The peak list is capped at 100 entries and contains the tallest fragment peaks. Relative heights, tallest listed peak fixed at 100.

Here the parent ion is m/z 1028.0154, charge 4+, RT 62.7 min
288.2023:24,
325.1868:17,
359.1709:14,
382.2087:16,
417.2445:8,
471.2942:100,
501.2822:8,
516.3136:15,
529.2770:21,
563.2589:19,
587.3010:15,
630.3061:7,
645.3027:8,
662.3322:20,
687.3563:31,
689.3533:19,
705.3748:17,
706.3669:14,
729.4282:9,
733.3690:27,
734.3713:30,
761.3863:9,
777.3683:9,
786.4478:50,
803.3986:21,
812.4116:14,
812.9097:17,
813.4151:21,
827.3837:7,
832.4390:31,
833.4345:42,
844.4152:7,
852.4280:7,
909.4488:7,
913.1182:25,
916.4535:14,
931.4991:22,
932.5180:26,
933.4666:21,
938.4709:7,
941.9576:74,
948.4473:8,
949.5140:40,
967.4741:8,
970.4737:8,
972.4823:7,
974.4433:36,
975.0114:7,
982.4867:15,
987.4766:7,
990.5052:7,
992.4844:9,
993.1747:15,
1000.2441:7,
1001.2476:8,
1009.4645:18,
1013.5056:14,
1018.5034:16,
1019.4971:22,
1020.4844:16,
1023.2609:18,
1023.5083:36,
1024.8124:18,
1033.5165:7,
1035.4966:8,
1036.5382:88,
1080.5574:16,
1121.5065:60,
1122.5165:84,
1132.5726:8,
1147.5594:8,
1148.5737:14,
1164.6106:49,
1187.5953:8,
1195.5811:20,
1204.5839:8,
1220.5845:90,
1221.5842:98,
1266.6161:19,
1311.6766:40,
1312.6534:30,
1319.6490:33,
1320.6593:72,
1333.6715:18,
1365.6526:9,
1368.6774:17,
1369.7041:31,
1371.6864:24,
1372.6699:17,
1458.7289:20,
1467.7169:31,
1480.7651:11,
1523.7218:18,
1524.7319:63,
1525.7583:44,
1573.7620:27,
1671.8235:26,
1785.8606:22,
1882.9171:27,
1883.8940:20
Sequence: no confident match
Observed mass: 4108.032 Da

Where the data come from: The specimen is from Homo sapiens. The sample: strain: HEK293T; material: cells; treatment: paclitaxel (mitotic arrest); time: mitosis; medium: DMEM with 10% fetal bovine serum; extract: anti-FLAG immunoprecipitation, in-gel digest. Digestion was done with trypsin. For these measurements the instrument was Q Exactive HF and fragmentation was done by HCD.